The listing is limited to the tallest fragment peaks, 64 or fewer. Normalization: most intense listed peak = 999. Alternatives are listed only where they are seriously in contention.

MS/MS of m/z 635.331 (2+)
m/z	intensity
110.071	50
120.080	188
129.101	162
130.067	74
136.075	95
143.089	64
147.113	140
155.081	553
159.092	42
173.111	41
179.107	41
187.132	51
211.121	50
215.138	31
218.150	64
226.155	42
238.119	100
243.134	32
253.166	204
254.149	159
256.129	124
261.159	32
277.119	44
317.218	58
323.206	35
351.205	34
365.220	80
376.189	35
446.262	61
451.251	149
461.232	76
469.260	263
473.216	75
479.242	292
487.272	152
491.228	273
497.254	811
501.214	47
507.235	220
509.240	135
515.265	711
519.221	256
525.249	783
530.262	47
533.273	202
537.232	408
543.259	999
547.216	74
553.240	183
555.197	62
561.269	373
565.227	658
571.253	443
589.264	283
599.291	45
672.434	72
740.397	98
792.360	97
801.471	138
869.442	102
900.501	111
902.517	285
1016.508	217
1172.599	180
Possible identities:
#1 PGVFEFDIFAK [99%]
PTMs: none
Chemical formula: C63H88N12O16
Theoretical neutral mass: 1268.6441 Da
Explained intensity: 18%
Backbone bonds with an ion: 9 of 10
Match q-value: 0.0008
Neutral mass: 1268.647 Da
Peptide ends: one end was not made by the enzyme
What each peak is:
* 155.081 = b2
* 1016.508 = y8
* 120.080 = imm. F
* 1172.599 = y10
* 129.101 = y1-H2O
* 254.149 = b3
* 147.113 = y1
* 869.442 = y7
* 740.397 = y6
* 792.360 = b7
* 365.220 = y3
* 218.150 = y2
* 530.262 = b5
* 226.155 = a3

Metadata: Peptides were generated by digestion with trypsin.